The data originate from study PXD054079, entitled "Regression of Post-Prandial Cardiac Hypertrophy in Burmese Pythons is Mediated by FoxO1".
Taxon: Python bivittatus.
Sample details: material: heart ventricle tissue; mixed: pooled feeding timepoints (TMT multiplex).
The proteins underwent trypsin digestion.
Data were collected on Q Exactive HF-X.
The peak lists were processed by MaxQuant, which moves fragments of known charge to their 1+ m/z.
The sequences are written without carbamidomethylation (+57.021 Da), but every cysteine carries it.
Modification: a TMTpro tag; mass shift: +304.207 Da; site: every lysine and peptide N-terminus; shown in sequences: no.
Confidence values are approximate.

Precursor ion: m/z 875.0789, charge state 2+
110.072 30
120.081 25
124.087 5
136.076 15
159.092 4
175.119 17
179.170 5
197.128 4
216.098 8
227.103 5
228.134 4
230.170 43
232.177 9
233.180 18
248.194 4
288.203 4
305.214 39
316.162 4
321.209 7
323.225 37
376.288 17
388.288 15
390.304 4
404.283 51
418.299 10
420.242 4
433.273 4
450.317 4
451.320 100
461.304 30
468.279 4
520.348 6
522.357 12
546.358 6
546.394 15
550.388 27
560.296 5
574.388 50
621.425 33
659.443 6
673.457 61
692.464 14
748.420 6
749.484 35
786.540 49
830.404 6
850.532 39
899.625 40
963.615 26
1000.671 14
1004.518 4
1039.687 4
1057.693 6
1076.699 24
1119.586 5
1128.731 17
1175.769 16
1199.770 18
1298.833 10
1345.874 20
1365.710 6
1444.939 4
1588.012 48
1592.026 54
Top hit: VGIVLLTGAAVK
Confidence in the match: 99%
Alternatives: none close
Mods: only the fixed ones
Formula: C69[13C]14H147N15[15N]4O20
Monoisotopic mass: 1748.1421 Da
Precursor mass error: +0.7 ppm
Share of listed intensity explained: 62%
Source protein: gamma-butyrobetaine dioxygenase (BBOX1, A0A9F5J1N5)
Position in protein: 206-217
Species: Python bivittatus
Observed mass: 1748.143 Da
Residues the ladder does not order: none
Annotated peaks:
110.072 30 ?
120.081 25 ?
124.087 5 ?
136.076 15 ?
159.092 4 ?
175.119 17 ?
179.170 5 ?
197.128 4 ?
216.098 8 ?
227.103 5 ?
228.134 4 ?
230.170 43 ?
232.177 9 ?
233.180 18 ?
248.194 4 ?
288.203 4 ?
305.214 39 tag ion
316.162 4 ?
321.209 7 ?
323.225 37 ?
376.288 17 a1
388.288 15 ?
390.304 4 ?
404.283 51 b1
418.299 10 ?
420.242 4 ?
433.273 4 ?
450.317 4 ?
451.320 100 y1
461.304 30 b2
468.279 4 ?
520.348 6 ?
522.357 12 ?
546.358 6 ?
546.394 15 a3
550.388 27 y2
560.296 5 ?
574.388 50 b3
621.425 33 y3
659.443 6 ?
673.457 61 b4
692.464 14 y4
748.420 6 ?
749.484 35 y5
786.540 49 b5
830.404 6 ?
850.532 39 y6
899.625 40 b6
963.615 26 y7
1000.671 14 b7
1004.518 4 ?
1039.687 4 b8-H2O
1057.693 6 b8
1076.699 24 y8
1119.586 5 ?
1128.731 17 b9
1175.769 16 y9
1199.770 18 b10
1298.833 10 b11
1345.874 20 y11
1365.710 6 ?
1444.939 4 ?
1588.012 48 ?
1592.026 54 ?